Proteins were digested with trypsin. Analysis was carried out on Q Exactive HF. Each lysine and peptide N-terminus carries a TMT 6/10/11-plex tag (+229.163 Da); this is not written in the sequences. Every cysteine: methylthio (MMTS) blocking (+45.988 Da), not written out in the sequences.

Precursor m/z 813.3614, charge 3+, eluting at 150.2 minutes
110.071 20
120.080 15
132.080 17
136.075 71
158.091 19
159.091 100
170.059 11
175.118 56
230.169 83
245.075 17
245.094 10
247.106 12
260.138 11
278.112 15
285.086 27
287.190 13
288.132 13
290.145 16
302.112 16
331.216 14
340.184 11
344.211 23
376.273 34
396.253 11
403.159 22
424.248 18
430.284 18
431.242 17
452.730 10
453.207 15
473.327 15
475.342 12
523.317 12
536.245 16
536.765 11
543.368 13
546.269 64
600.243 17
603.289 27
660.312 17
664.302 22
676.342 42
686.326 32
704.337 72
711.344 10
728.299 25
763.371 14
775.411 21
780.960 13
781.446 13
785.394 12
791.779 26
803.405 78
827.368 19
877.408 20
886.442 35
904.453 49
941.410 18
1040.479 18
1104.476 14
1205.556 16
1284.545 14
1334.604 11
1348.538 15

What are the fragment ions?
y1 at 175.118, y2 at 290.145, y3 at 453.207, y4 at 600.243, y5 at 728.299, y6 at 827.368, y7 at 941.410, y8 at 1104.476, y10 at 1348.538, b1 at 344.211, b2 at 431.242, b3 at 546.269, b4 at 603.289, b5 at 704.337, b6 at 803.405, b7 at 904.453, b9 at 1205.556, b10 at 1334.604, y1-NH3 at 158.091, y4-CH4SO at 536.245, y5-CH4SO at 664.302, y6-CH4SO at 763.371, y7-CH4SO at 877.408, y8-CH4SO at 1040.479, y10-CH4SO at 1284.545, b5-H2O at 686.326, b6-H2O at 785.394, b7-H2O at 886.442, a5 at 676.342, a6 at 775.411, internal DE at 245.075, internal TW-CO at 260.138, internal YN at 278.112, internal TW at 288.132, internal WD at 302.112, internal TWD at 403.159, Imm-Y at 136.075, Imm-W at 159.091, tag ion at 230.169

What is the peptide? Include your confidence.
NSDGTVTWDEYNVQM(+15.99)YDR, 99%